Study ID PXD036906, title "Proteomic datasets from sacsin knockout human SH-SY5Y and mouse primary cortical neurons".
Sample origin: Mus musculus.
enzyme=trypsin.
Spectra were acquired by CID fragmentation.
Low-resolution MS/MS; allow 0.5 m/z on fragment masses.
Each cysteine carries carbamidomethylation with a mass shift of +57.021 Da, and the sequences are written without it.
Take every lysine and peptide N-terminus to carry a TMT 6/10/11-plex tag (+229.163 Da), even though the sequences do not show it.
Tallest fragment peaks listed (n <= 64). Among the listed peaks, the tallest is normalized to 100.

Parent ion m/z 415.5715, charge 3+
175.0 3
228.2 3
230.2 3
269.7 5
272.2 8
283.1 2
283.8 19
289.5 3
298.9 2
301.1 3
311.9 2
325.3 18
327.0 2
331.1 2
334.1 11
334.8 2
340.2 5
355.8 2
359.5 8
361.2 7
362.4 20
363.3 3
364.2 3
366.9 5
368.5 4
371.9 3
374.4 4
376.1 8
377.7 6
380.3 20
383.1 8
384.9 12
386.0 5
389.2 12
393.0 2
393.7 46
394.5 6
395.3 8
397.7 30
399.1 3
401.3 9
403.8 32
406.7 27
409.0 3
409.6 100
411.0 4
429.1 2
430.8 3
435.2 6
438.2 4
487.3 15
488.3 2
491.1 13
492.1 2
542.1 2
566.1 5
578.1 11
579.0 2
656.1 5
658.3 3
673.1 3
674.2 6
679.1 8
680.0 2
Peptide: HAQTSDK
Conf.: 0.95
Calculated monoisotopic mass: 1243.6926 Da
Precursor mass error: +0.0 ppm
Share of listed intensity explained: 42%
Observed mass: 1243.693 Da
Order not shown by the fragments: none
Annotation:
376.1 y1
491.1 y2
578.1 y3
679.1 y4
340.2 y4++
403.8 y5++
366.9 b1
438.2 b2
566.1 b3
283.8 b3++
334.1 b4++
325.3 b4-H2O++
409.6 parent-H2O+++
492.1 y2 isotope
579.0 y3 isotope
680.0 y4 isotope